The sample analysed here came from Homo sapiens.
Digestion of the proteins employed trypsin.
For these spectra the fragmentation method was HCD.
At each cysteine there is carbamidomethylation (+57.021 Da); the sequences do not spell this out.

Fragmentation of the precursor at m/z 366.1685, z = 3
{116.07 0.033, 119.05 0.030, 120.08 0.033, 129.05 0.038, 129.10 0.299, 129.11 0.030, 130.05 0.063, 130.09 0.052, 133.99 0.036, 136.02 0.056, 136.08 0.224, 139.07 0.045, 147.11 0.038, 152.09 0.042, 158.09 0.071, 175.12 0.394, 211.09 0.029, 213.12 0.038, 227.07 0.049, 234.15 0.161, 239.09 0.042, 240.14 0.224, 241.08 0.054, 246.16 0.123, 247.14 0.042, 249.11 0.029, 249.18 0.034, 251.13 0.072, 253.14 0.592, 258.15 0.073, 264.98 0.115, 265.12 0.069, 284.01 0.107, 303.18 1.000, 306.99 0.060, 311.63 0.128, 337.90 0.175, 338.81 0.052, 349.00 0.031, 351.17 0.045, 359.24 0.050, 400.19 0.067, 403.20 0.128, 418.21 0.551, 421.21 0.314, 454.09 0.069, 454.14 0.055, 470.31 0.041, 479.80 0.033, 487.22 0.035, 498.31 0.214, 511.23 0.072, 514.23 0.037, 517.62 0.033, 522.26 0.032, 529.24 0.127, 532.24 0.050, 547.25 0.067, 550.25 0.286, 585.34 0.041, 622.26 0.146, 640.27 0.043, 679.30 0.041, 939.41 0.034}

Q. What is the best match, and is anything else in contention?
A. KEYEEDGAR - 99%

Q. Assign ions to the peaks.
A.
  175.12 y1
  246.16 y2
  303.18 y3
  152.09 y3^2
  418.21 y4
  547.25 y5
  258.15 b2
  421.21 b3
  550.25 b4
  679.30 b5
  158.09 y1-17
  400.19 y4-18
  529.24 y5-18
  240.14 b2-18
  403.20 b3-18
  532.24 b4-18
  136.08 Y immonium

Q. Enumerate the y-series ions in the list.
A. y1, y2, y3, y4 and y5.

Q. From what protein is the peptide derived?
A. Alpha-centractin (ACTR1A, P61163), residues 361 to 369.